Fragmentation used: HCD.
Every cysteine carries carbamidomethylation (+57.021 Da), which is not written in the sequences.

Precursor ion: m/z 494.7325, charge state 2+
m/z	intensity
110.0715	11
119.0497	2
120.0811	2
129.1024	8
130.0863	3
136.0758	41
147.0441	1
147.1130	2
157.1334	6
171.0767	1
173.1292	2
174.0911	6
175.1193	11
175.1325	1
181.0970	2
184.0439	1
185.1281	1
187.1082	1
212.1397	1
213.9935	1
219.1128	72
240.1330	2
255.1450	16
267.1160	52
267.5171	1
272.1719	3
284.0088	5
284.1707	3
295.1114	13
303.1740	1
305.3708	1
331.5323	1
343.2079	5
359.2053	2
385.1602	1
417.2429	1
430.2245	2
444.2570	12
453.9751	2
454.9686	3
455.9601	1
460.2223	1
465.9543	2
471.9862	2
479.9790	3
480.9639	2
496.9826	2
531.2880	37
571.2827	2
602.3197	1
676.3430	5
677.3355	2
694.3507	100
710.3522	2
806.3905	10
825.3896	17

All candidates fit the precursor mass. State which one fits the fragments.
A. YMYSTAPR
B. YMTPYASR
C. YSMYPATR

A; YMYSTAPR. The counts of b and y ions that match are 8 for A, 4 for B and 3 for C.

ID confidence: 99%
Peak identities: imm. Y = 136.0758, y1 = 175.1193, y2-NH3 = 255.1450, a2 = 267.1160, y2 = 272.1719, b2 = 295.1114, y3 = 343.2079, y4 = 444.2570, y5 = 531.2880, y6-H2O = 676.3430, y6 = 694.3507, y7 = 825.3896